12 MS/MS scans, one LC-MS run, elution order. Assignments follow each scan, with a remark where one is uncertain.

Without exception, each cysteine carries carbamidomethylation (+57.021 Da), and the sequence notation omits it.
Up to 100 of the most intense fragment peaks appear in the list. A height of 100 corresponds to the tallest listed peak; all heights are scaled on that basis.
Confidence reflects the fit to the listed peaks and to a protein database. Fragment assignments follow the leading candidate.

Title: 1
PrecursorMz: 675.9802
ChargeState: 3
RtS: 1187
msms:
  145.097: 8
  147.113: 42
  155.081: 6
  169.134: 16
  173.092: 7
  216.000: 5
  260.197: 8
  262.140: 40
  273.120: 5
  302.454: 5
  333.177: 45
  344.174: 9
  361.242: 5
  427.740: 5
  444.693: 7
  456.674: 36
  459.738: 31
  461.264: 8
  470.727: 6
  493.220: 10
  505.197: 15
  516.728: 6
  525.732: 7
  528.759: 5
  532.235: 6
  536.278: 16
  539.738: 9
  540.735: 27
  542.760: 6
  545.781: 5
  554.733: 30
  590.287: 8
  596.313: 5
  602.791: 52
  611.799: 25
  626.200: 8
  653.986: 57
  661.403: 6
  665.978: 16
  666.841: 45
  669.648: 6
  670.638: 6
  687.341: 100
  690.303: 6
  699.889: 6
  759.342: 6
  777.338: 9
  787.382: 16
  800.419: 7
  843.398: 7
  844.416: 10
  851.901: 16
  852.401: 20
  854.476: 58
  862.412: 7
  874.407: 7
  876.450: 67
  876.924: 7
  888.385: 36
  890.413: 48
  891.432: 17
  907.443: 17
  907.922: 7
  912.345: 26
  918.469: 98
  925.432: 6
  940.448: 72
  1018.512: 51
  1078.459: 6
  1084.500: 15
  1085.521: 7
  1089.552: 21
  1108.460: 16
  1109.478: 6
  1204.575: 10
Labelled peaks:
| m/z | ion |
|---|---|
| 147.113 | y1 |
| 260.197 | y2 |
| 361.242 | y3 |
| 918.469 | y8 |
| 459.738 | y8++ |
| 699.889 | y12++ |
| 273.120 | b3 |
| 912.345 | b8 |
| 456.674 | b8++ |
| 505.197 | b9++ |
| 1108.460 | b10 |
| 554.733 | b10++ |
| 854.476 | y8-CH4SO |
| 427.740 | y8-CH4SO++ |
Sequence: SGQSEDRQPVPGQQM[Oxidation]TLK with an aluminium ion in place of three protons (+23.958 Da) (unlocalised)
Confidence: outside chance
Not ruled out: SGQSEDRQPVP[Oxidation]GQQMTLK + an aluminium ion in place of three protons (+23.958 Da) (site open) - outside chance

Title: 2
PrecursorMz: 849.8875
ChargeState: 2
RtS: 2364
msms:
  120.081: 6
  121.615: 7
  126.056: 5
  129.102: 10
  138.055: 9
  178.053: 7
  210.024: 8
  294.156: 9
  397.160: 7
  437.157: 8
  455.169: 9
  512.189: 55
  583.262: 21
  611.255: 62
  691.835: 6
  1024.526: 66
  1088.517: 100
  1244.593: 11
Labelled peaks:
| m/z | ion |
|---|---|
| 1088.517 | y11 |
| 1244.593 | y13 |
| 455.169 | b3 |
| 512.189 | b4 |
| 611.255 | b5 |
| 437.157 | b3-H2O |
| 583.262 | a5 |
| 294.156 | int HGV |
| 397.160 | int W[Oxidation]HG |
Sequence: DW[Oxidation]HGVPGQVDAAM[Oxidation]AGR
Confidence: outside chance
Not ruled out: DW[Oxidation]HGVP[Oxidation]GQVDAAMAGR - outside chance

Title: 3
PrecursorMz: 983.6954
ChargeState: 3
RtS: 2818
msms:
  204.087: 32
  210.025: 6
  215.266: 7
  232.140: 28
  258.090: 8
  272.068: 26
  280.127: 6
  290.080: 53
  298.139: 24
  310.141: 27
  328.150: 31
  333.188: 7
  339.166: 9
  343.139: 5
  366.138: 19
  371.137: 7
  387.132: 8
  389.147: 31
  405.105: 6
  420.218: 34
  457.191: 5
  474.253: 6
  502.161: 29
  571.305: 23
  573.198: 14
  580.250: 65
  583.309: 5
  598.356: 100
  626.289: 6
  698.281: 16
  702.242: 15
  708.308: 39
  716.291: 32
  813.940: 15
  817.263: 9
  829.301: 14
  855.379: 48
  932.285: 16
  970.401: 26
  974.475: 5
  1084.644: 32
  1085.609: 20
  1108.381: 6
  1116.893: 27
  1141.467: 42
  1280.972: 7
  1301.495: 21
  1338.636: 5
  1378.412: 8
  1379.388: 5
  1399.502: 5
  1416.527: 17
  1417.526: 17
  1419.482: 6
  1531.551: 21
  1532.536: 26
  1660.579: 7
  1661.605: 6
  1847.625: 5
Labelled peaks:
| m/z | ion |
|---|---|
| 232.140 | y2 |
| 333.188 | y3 |
| 420.218 | y4 |
| 580.250 | y5 |
| 708.308 | y6 |
| 855.379 | y7 |
| 970.401 | y8 |
| 1141.467 | y10 |
| 1301.495 | y11 |
| 1416.527 | y12 |
| 1531.551 | y13 |
| 1660.579 | y14 |
| 1116.893 | y19++ |
| 290.080 | b2 |
| 389.147 | b3 |
| 716.291 | b6 |
| 1417.526 | b12 |
| 1532.536 | b13 |
| 1108.381 | y19-NH3++ |
| 272.068 | b2-H2O |
| 371.137 | b3-H2O |
| 698.281 | b6-H2O |
| 1399.502 | b12-H2O |
| 258.090 | int PC |
| 310.141 | int PTE-H2O |
| 328.150 | int PTE |
| 387.132 | int EPC |
| 405.105 | int CED |
| 502.161 | int PCED |
| 573.198 | int PCEDA |
| 702.242 | int PCEDAE |
Sequence: Q[Deamidated]CVPTEPCEDAEDDCGNDFQCSTGR isolated at M+1
Confidence: probable
Not ruled out: nothing close
Formula: C113H170N34O51S4
Bonds covered: 15 of 24
Organism: Homo sapiens

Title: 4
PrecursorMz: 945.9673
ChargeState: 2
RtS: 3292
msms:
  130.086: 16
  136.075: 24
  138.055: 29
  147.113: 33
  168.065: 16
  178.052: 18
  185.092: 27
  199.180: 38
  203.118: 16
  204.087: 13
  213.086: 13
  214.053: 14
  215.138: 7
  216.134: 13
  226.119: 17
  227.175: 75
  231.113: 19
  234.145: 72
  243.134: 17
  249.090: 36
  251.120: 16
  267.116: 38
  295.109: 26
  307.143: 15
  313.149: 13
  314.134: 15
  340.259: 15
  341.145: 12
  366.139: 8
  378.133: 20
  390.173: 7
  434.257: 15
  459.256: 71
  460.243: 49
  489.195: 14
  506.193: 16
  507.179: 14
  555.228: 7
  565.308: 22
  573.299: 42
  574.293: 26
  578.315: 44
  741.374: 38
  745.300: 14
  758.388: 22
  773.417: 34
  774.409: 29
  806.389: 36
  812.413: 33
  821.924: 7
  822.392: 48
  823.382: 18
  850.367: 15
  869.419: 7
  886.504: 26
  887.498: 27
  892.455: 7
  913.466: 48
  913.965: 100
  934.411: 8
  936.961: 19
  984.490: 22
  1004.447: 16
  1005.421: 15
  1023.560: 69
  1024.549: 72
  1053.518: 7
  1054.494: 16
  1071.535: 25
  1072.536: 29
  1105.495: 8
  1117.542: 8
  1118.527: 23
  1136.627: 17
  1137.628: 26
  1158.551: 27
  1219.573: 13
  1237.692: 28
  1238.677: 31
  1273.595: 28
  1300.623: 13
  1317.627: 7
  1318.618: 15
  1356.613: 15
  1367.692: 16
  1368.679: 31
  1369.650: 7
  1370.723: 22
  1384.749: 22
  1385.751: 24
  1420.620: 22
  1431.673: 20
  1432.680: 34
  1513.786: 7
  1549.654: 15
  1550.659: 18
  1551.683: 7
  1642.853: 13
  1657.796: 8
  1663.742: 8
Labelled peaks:
| m/z | ion |
|---|---|
| 147.113 | y1 |
| 234.145 | y2 |
| 459.256 | y4 |
| 573.299 | y5 |
| 773.417 | y7 |
| 886.504 | y8 |
| 1023.560 | y9 |
| 1136.627 | y10 |
| 1237.692 | y11 |
| 1384.749 | y12 |
| 1513.786 | y13 |
| 1642.853 | y14 |
| 821.924 | y14++ |
| 249.090 | b2 |
| 378.133 | b3 |
| 507.179 | b4 |
| 1005.421 | b8 |
| 1118.527 | b9 |
| 1219.573 | b10 |
| 1318.618 | b11 |
| 1432.680 | b12 |
| 1657.796 | b14 |
| 130.086 | y1-NH3 |
| 216.134 | y2-H2O |
| 185.092 | b2-CH4SO |
| 314.134 | b3-CH4SO |
| 850.367 | b7-H2O |
| 1300.623 | b11-H2O |
| 1368.679 | b12-CH4SO |
| 913.965 | precursor-CH4SO++ |
| 936.961 | precursor-H2O++ |
| 313.149 | int PQS |
| 1385.751 | y12 iso1 |
Sequence: TM[Oxidation]EQ[Deamidated]FTIHLTVNPQSK
Confidence: probable
Not ruled out: nothing close
Formula: C82H131N21O28S
Precursor error: +0.4 ppm
Bonds covered: 13 of 15
Organism: Homo sapiens

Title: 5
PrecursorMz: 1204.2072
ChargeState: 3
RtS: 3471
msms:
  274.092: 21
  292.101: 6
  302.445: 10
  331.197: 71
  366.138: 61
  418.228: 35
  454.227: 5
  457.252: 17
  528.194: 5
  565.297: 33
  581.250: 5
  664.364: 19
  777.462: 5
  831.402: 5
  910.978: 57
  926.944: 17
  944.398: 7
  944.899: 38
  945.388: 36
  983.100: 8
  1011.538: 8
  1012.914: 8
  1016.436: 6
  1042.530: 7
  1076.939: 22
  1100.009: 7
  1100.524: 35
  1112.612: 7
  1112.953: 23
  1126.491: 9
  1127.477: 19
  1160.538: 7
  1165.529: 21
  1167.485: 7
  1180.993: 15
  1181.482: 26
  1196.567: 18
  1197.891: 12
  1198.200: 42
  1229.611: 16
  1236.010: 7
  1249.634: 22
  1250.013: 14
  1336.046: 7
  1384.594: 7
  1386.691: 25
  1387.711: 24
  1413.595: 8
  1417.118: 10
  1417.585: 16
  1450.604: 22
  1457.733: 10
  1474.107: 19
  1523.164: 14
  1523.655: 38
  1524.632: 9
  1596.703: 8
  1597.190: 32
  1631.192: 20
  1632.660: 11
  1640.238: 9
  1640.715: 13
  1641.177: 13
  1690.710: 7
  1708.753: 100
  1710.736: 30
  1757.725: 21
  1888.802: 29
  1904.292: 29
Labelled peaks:
| m/z | ion |
|---|---|
| 331.197 | y3 |
| 418.228 | y4 |
| 565.297 | y5 |
| 664.364 | y6 |
| 777.462 | y7 |
| 1011.538 | y9 |
| 1112.612 | y10 |
| 1249.634 | y11 |
| 1386.691 | y12 |
| 1457.733 | y13 |
| 926.944 | y16++ |
| 1413.595 | b11 |
| 1012.914 | b16++ |
| 1112.953 | b18++ |
| 1181.482 | b19++ |
| 1250.013 | b20++ |
| 1336.046 | b22++ |
| 1417.585 | b23++ |
| 1474.107 | b24++ |
| 1523.655 | b25++ |
| 1597.190 | b26++ |
| 1640.715 | b27++ |
| 1198.200 | precursor-H2O+++ |
Sequence: DRSPCYGYQ[Deamidated]WVSEEHEEAHHTAYLVFSPSK
Confidence: favoured
Not ruled out: nothing close

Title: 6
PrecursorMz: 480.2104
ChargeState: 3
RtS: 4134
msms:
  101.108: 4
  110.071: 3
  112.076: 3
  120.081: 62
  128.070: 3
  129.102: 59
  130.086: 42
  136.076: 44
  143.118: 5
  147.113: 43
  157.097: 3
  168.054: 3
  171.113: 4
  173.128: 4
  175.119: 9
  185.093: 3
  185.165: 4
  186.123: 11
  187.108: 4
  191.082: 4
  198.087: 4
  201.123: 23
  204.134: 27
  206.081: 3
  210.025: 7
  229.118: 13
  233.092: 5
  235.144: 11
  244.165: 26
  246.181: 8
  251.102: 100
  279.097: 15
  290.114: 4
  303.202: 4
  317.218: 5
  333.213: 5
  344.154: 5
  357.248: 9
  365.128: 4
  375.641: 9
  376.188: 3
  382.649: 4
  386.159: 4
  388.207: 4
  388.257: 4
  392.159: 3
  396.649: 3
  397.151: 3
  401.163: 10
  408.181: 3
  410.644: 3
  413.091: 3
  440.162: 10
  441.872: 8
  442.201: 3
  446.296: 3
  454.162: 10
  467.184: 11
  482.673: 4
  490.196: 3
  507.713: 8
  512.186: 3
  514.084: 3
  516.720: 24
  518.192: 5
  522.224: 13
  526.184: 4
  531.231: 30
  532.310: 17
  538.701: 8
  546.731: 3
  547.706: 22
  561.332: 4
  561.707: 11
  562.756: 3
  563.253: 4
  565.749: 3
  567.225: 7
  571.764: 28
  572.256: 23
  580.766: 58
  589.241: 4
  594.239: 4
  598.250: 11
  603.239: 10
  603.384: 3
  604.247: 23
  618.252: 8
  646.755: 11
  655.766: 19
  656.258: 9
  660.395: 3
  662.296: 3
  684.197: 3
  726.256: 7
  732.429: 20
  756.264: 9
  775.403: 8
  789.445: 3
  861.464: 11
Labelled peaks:
| m/z | ion |
|---|---|
| 147.113 | y1 |
| 204.134 | y2 |
| 317.218 | y3 |
| 388.257 | y4 |
| 532.310 | y6 |
| 531.231 | y10++ |
| 580.766 | y11++ |
| 662.296 | y12++ |
| 279.097 | b2 |
| 129.102 | y1-H2O |
| 130.086 | y1-NH3 |
| 186.123 | y2-H2O |
| 187.108 | y2-NH3 |
| 522.224 | y10-H2O++ |
| 571.764 | y11-H2O++ |
| 572.256 | y11-NH3++ |
| 251.102 | a2 |
| 143.118 | int LG-CO |
| 171.113 | int LG |
| 101.108 | immonium K |
| 120.081 | immonium F |
| 136.076 | immonium Y |
Sequence: DYVSQFEGSALGK with a calcium ion in place of two protons (+37.947 Da); the site is not settled
Confidence: probable
Not ruled out: nothing close
Organism: Homo sapiens

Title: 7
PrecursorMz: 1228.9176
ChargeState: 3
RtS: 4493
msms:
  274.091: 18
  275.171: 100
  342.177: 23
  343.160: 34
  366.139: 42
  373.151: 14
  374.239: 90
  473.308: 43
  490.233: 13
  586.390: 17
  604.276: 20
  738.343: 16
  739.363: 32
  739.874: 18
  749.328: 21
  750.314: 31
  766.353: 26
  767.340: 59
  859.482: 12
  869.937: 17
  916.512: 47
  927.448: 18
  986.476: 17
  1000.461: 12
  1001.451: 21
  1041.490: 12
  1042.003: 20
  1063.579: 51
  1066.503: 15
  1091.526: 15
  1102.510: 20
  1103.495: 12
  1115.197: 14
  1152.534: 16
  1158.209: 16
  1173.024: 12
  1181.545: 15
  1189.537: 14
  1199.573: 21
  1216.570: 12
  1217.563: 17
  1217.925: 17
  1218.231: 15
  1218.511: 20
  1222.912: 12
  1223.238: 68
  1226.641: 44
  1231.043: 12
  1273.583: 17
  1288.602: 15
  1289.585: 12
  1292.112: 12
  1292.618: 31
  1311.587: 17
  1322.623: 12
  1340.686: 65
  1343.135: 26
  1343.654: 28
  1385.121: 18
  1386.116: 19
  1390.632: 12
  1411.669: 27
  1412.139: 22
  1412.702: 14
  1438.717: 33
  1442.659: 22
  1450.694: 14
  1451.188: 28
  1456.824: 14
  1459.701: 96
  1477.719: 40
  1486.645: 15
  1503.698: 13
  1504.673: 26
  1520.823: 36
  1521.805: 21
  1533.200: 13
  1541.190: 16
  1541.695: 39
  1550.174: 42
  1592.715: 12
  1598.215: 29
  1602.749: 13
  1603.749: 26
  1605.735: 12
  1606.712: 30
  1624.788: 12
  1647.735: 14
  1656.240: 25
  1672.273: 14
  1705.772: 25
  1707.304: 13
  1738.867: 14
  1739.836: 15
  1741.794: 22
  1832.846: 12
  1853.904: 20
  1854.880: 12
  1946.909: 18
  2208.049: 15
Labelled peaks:
| m/z | ion |
|---|---|
| 275.171 | y3 |
| 374.239 | y4 |
| 473.308 | y5 |
| 586.390 | y6 |
| 859.482 | y9 |
| 916.512 | y10 |
| 1063.579 | y11 |
| 1226.641 | y12 |
| 1340.686 | y13 |
| 1477.719 | y14 |
| 739.363 | y14++ |
| 1624.788 | y15 |
| 1738.867 | y16 |
| 869.937 | y16++ |
| 1041.490 | y19++ |
| 1292.112 | y24++ |
| 1459.701 | y27++ |
| 343.160 | b3 |
| 490.233 | b4 |
| 604.276 | b5 |
| 767.340 | b6 |
| 1001.451 | b8 |
| 1102.510 | b9 |
| 1189.537 | b10 |
| 1288.602 | b11 |
| 1504.673 | b13 |
| 1603.749 | b14 |
| 1832.846 | b16 |
| 1946.909 | b17 |
| 1173.024 | b20++ |
| 1311.587 | b22++ |
| 1385.121 | b23++ |
| 1550.174 | b27++ |
| 1606.712 | b28++ |
| 1656.240 | b29++ |
| 1705.772 | b30++ |
| 1450.694 | y27-H2O++ |
| 1451.188 | y27-NH3++ |
| 749.328 | b6-H2O |
| 750.314 | b6-NH3 |
| 1486.645 | b13-H2O |
| 1541.190 | b27-H2O++ |
| 1541.695 | b27-NH3++ |
| 1598.215 | b28-NH3++ |
| 1647.735 | b29-NH3++ |
| 1222.912 | precursor-H2O+++ |
| 1223.238 | precursor-NH3+++ |
| 1292.618 | y24++ iso1 |
Sequence: N[Deamidated]VQFNYPHTSVTDVTQNNFHNYFGGSEIVVAGK
Confidence: uncertain
Not ruled out: NVQ[Deamidated]FNYPHTSVTDVTQNNFHNYFGGSEIVVAGK - outside chance; NVQFN[Deamidated]YPHTSVTDVTQNNFHNYFGGSEIVVAGK - outside chance
Organism: Homo sapiens

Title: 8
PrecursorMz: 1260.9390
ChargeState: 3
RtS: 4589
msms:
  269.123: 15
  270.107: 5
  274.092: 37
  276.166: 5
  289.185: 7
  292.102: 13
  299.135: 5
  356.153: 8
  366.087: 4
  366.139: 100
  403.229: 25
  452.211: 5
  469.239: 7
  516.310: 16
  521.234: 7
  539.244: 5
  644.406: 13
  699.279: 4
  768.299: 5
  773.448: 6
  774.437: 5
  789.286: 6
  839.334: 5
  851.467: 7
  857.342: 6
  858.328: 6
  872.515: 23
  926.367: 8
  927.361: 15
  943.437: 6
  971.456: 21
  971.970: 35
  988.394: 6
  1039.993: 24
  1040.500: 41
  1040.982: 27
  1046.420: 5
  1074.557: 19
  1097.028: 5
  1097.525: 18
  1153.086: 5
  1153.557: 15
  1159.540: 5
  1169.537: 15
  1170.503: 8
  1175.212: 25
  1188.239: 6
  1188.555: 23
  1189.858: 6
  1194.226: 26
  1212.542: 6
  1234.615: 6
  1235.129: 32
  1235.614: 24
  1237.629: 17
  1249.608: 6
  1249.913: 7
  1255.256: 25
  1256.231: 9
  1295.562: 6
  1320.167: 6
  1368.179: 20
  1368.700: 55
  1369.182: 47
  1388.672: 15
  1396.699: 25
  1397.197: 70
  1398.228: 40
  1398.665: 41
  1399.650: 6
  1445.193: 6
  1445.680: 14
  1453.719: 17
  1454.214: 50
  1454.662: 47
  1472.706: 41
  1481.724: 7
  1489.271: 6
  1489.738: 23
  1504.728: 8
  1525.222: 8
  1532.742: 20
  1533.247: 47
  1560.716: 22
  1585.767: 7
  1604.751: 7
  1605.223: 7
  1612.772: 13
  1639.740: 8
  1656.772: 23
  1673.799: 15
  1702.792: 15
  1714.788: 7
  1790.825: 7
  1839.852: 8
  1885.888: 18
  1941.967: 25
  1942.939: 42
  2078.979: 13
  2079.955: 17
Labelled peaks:
| m/z | ion |
|---|---|
| 289.185 | y3 |
| 403.229 | y4 |
| 516.310 | y5 |
| 644.406 | y6 |
| 773.448 | y7 |
| 872.515 | y8 |
| 1074.557 | y10 |
| 1237.629 | y11 |
| 1560.716 | y13 |
| 1673.799 | y14 |
| 1885.888 | y16 |
| 943.437 | y16++ |
| 1942.939 | y17 |
| 971.970 | y17++ |
| 2079.955 | y18 |
| 1040.500 | y18++ |
| 1097.028 | y19++ |
| 1153.557 | y20++ |
| 1235.129 | y21++ |
| 1320.167 | y23++ |
| 1368.700 | y24++ |
| 1397.197 | y25++ |
| 1454.214 | y26++ |
| 1489.738 | y27++ |
| 1533.247 | y28++ |
| 1656.772 | y30++ |
| 1175.212 | y32+++ |
| 1790.825 | y33++ |
| 1194.226 | y33+++ |
| 469.239 | b5 |
| 988.394 | b10 |
| 1388.672 | y25-NH3++ |
| 1445.193 | y26-H2O++ |
| 1445.680 | y26-NH3++ |
| 1604.751 | y29-NH3++ |
| 452.211 | b5-NH3 |
| 539.244 | b6-NH3 |
| 699.279 | b7-NH3 |
| 857.342 | b9-NH3 |
| 1295.562 | b14-NH3 |
| 1255.256 | precursor-NH3+++ |
| 269.123 | int GPN |
| 270.107 | int GPN[Deamidated] |
| 299.135 | int PNS |
| 356.153 | int GPNS |
Sequence: SLGPNSCSANGPGLYLIHGPN[Deamidated]LYCYSDVEKLNAAK
Confidence: favoured
Not ruled out: SLGPNSCSAN[Deamidated]GPGLYLIHGPNLYCYSDVEKLNAAK - outside chance
Organism: Homo sapiens

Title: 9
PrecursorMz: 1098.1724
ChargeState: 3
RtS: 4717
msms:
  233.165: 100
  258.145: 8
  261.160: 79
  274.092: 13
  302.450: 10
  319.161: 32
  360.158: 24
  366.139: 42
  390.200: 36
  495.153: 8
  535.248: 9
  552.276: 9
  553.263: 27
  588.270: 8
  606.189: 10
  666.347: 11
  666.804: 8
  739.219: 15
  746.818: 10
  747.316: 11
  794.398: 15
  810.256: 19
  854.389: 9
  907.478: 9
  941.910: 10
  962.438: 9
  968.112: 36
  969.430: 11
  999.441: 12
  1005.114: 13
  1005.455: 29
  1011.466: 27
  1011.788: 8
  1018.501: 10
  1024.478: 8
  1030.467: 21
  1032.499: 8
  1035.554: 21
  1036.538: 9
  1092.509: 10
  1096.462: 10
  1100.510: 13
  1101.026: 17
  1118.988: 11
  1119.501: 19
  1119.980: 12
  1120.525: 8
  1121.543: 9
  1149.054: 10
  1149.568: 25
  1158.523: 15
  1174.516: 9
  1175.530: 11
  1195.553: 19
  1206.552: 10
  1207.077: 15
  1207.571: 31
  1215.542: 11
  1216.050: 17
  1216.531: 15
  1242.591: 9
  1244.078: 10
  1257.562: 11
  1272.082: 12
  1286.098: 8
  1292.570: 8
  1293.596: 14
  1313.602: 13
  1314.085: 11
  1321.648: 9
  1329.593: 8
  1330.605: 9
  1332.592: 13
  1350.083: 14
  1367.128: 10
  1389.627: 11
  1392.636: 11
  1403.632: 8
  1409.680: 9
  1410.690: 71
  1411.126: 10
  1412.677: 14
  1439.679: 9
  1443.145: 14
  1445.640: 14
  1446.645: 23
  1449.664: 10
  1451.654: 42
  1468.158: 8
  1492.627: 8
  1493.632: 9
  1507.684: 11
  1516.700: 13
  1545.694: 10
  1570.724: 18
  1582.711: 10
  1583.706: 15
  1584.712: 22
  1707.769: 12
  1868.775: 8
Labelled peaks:
| m/z | ion |
|---|---|
| 319.161 | y3 |
| 553.263 | y5 |
| 666.347 | y6 |
| 794.398 | y7 |
| 907.478 | y8 |
| 1035.554 | y9 |
| 1410.690 | y12 |
| 1570.724 | y13 |
| 1707.769 | y14 |
| 854.389 | y14++ |
| 1100.510 | y18++ |
| 1215.542 | y20++ |
| 1272.082 | y21++ |
| 1329.593 | y22++ |
| 968.112 | y24+++ |
| 261.160 | b2 |
| 390.200 | b3 |
| 1092.509 | b9 |
| 1584.712 | b13 |
| 1313.602 | b21++ |
| 1451.654 | b23++ |
| 1018.501 | y9-NH3 |
| 1206.552 | y20-H2O++ |
| 1507.684 | y25-NH3++ |
| 1119.980 | b18-H2O++ |
| 1443.145 | b23-NH3++ |
| 233.165 | a2 |
| 360.158 | int PFD |
| 588.270 | int PFDID |
| 1216.050 | y20++ iso1 |
Sequence: FLEPFDIDDHQQVHCPYDQLQIYAN[Deamidated]GK isolated at M+1
Confidence: probable
Not ruled out: nothing close
Formula: C148H211N37O47S
Bonds covered: 16 of 26
Organism: Homo sapiens

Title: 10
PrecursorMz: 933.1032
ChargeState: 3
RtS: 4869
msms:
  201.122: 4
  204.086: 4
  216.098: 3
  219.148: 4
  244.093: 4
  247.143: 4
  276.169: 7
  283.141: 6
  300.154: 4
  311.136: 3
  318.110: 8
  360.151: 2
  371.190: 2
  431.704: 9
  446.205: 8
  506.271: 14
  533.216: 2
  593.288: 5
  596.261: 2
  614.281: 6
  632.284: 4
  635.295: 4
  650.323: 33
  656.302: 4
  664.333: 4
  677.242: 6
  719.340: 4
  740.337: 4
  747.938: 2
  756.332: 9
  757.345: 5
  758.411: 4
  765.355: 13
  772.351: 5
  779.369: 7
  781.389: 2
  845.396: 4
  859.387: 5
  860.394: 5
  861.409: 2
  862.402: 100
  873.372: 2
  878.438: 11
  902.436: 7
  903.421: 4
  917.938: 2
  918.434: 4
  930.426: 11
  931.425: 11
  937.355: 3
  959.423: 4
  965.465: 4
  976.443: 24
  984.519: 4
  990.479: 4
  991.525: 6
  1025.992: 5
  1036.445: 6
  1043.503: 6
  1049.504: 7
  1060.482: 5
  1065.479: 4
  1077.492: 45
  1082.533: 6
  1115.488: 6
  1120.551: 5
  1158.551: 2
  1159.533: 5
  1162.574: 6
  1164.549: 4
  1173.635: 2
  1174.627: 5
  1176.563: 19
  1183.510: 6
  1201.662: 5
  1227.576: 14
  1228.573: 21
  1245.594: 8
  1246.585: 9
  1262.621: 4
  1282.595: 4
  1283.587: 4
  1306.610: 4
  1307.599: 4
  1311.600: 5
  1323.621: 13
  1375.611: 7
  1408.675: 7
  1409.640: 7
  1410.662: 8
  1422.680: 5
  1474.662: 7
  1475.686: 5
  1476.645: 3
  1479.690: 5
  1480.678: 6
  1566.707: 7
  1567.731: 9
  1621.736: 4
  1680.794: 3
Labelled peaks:
| m/z | ion |
|---|---|
| 506.271 | y4 |
| 650.323 | y6 |
| 765.355 | y7 |
| 862.402 | y8 |
| 431.704 | y8++ |
| 976.443 | y9 |
| 1077.492 | y10 |
| 1176.563 | y11 |
| 1323.621 | y12 |
| 1422.680 | y13 |
| 311.136 | b2 |
| 756.332 | b6 |
| 1115.488 | b9 |
| 1228.573 | b10 |
| 1375.611 | b11 |
| 1474.662 | b12 |
| 1621.736 | b13 |
| 845.396 | y8-NH3 |
| 959.423 | y9-NH3 |
| 1060.482 | y10-NH3 |
| 1158.551 | y11-H2O |
| 1159.533 | y11-NH3 |
| 1306.610 | y12-NH3 |
| 1311.600 | b11-CH4SO |
| 1410.662 | b12-CH4SO |
| 902.436 | b15-H2O++ |
| 1065.479 | b18-H2O++ |
| 283.141 | a2 |
| 201.122 | int VT |
| 216.098 | int TN |
| 219.148 | int VF-CO |
| 247.143 | int VF |
| 276.169 | int FK |
| 318.110 | int PGM[Dioxidation] |
| 360.151 | int PFD |
| 446.205 | int KPGM[Dioxidation] |
| 719.340 | int PFDLM[Oxidation]V |
Sequence: YFKPGM[Dioxidation]PFDLM[Oxidation]VFVTNPDGSPAYR
Confidence: probable
Not ruled out: nothing close
Formula: C129H185N29O37S2
Precursor error: -1.8 ppm
Bonds covered: 13 of 23
Organism: Homo sapiens

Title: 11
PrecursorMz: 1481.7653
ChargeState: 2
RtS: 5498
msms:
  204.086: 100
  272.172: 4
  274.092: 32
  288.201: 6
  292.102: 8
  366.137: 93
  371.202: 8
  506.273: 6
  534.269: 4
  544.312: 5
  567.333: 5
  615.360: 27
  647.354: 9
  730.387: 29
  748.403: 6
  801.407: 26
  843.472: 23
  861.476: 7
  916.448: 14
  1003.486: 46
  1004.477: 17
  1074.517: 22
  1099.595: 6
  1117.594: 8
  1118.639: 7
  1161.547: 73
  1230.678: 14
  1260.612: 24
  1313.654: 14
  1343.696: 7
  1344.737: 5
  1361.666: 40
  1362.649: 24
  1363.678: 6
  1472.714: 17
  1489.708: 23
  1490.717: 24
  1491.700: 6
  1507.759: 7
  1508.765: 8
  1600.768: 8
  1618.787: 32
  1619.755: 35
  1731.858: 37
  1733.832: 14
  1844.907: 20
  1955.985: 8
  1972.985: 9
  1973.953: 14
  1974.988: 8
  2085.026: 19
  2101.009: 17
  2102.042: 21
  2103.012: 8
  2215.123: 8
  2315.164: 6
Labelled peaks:
| m/z | ion |
|---|---|
| 288.201 | y2 |
| 615.360 | y5 |
| 730.387 | y6 |
| 801.407 | y7 |
| 916.448 | y8 |
| 1003.486 | y9 |
| 1074.517 | y10 |
| 1161.547 | y11 |
| 1260.612 | y12 |
| 1361.666 | y13 |
| 1489.708 | y14 |
| 1618.787 | y15 |
| 1731.858 | y16 |
| 1844.907 | y17 |
| 1972.985 | y18 |
| 2315.164 | y21 |
| 371.202 | b3 |
| 534.269 | b4 |
| 647.354 | b5 |
| 748.403 | b6 |
| 861.476 | b7 |
| 1117.594 | b9 |
| 1230.678 | b10 |
| 1472.714 | y14-NH3 |
| 1600.768 | y15-H2O |
| 1955.985 | y18-NH3 |
| 843.472 | b7-H2O |
| 1099.595 | b9-H2O |
| 2215.123 | b20-NH3 |
| 272.172 | a2 |
| 506.273 | a4 |
| 1490.717 | y14 iso1 |
Sequence: LWAYLTIQQLLEQTVSASDADQQALR isolated at M+1
Confidence: probable
Not ruled out: nothing close
Formula: C131H209N35O43
Bonds covered: 20 of 25
Organism: Homo sapiens

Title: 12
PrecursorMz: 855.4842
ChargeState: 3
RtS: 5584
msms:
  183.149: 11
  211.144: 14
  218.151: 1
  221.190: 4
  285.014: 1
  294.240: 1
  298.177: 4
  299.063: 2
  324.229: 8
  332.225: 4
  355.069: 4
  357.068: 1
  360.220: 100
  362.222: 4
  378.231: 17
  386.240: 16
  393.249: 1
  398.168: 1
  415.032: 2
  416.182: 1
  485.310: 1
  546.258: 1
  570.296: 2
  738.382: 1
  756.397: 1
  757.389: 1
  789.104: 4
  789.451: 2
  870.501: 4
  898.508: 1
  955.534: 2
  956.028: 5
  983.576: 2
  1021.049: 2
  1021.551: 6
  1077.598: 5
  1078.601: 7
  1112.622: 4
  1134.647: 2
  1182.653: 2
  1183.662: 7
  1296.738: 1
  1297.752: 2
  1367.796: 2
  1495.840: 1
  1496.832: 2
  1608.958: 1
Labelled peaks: -
Sequence: no peptide assigned

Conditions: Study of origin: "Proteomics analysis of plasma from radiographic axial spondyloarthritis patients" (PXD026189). The specimen is from Homo sapiens. Sample details: material: depleted plasma; treatment: adalimumab; clinical group: axial spondyloarthritis, non-responder. Digestion protease: trypsin. The data come from Q Exactive HF.